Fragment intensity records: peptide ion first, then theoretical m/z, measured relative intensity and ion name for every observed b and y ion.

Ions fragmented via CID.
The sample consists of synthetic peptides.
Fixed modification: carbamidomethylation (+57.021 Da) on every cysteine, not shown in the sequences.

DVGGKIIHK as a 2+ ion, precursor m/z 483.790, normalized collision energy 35
147.113;7 (y1)
215.103;14 (b2)
272.124;2 (b3)
284.172;9 (y2)
329.146;4 (b4)
348.232;3 (y6++)
376.742;82 (y7++)
397.256;12 (y3)
410.737;17 (b8++)
426.277;100 (y8++)
457.241;6 (b5)
510.340;11 (y4)
570.325;8 (b6)
638.435;3 (y5)
683.409;19 (b7)
695.456;7 (y6)
752.478;58 (y7)
820.468;49 (b8)

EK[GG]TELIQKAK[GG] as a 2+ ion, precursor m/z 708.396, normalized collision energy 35
261.156;62 (y1)
332.193;47 (y2)
372.188;25 (b2)
460.288;87 (y3)
472.282;2 (y7++)
473.235;14 (b3)
542.803;1 (b8++)
578.322;3 (b9++)
588.346;100 (y4)
602.278;3 (b4)
643.875;26 (y9++)
701.430;90 (y5)
715.362;4 (b5)
814.515;47 (y6)
828.446;41 (b6)
943.557;34 (y7)
956.505;21 (b7)
1044.605;100 (y8)
1084.600;22 (b8)
1155.637;45 (b9)

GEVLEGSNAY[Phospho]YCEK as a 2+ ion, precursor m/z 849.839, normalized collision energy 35
276.155;1 (y2)
286.140;21 (b3)
399.224;14 (b4)
436.186;16 (y3)
514.183;3 (y7++)
528.266;28 (b5)
557.699;1 (y8++)
585.288;9 (b6)
586.210;5 (y9++)
599.249;45 (y4)
650.731;5 (y10++)
672.320;11 (b7)
707.273;39 (y11++)
756.807;25 (y12++)
786.363;27 (b8)
821.329;10 (y13++)
842.279;55 (y5)
857.400;3 (b9)
913.316;33 (y6)
1027.359;31 (y7)
1100.430;25 (b10)
1114.391;30 (y8)
1171.413;100 (y9)
1263.493;11 (b11)
1300.455;30 (y10)
1413.539;8 (y11)
1423.524;3 (b12)
1552.566;7 (b13)

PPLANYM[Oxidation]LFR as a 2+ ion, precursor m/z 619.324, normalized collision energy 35
175.119;2 (y1)
195.113;3 (b2)
308.197;10 (b3)
322.187;6 (y2)
379.234;11 (b4)
430.210;3 (y6++)
435.271;6 (y3)
493.277;5 (b5)
522.271;4 (y8++)
570.797;100 (y9++)
582.307;10 (y4)
656.340;4 (b6)
745.370;14 (y5)
803.376;9 (b7)
859.413;24 (y6)
916.460;7 (b8)
930.450;35 (y7)
1043.534;19 (y8)
1063.528;8 (b9)
1140.587;20 (y9)

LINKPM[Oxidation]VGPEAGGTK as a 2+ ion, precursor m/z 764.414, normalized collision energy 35
227.175;2 (b2)
341.218;6 (b3)
362.203;3 (y4)
433.241;9 (y5)
469.313;6 (b4)
530.261;4 (y11++)
562.283;2 (y6)
566.366;1 (b5)
583.816;1 (b11++)
594.308;13 (y12++)
640.837;1 (b13++)
651.330;31 (y13++)
659.336;6 (y7)
691.361;2 (b14++)
707.872;5 (y14++)
713.401;4 (b6)
716.357;20 (y8)
812.470;6 (b7)
815.426;5 (y9)
869.491;3 (b8)
962.461;3 (y10)
1059.514;100 (y11)
1095.587;8 (b10)
1166.624;3 (b11)
1187.609;4 (y12)
1223.645;1 (b12)
1280.667;1 (b13)
1301.652;3 (y13)
1381.714;2 (b14)

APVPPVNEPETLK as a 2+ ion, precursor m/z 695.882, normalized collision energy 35
268.166;1 (b3)
513.777;2 (y9++)
562.303;100 (y10++)
587.340;2 (y5)
611.838;4 (y11++)
804.425;1 (b8)
830.425;2 (y7)
1026.547;6 (y9)
1123.599;13 (y10)
1222.668;1 (y11)